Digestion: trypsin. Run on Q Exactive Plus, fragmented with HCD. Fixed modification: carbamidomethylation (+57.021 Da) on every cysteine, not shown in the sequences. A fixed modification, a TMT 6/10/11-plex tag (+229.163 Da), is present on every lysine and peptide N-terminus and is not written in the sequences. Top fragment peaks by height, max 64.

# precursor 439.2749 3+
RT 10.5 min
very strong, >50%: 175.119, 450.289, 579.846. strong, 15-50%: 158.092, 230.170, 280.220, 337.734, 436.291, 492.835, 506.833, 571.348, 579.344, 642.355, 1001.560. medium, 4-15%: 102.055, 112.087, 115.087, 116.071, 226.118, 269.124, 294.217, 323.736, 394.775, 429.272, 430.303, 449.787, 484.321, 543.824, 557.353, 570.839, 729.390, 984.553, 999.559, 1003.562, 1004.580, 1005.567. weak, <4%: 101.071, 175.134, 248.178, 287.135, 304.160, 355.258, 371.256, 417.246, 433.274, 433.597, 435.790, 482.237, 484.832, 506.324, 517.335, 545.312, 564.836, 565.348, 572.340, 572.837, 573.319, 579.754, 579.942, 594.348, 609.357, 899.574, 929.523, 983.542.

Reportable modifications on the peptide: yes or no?
No, nothing to report.

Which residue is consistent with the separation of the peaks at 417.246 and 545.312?
Difference 128.066, in line with glutamine (Q) (residue mass 128.059).

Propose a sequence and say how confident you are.
* KSPQLER (confidence 99%)

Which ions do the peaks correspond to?
y1 +R 175.119
y2 +E 304.160
y3 +L 417.246
y4 +Q 545.312
y5 +P 642.355
y6 +S 729.390
b1++ +K 294.217
b2++ +S 337.734
b4 +PQ 899.574
b4++ 450.289
b5++ +L 506.833
b6++ +E 571.348
y1-NH3 158.092
y2-NH3 287.135
prec-H2O+++ 433.274
prec-NH3+++ 433.597
imm Q 101.071
imm E 102.055
imm R-NH3 112.087
whole tag 230.170

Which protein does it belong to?
RNA cytosine-C(5)-methyltransferase NSUN2 (NSUN2, Q5ZLV4), residues 138 to 144.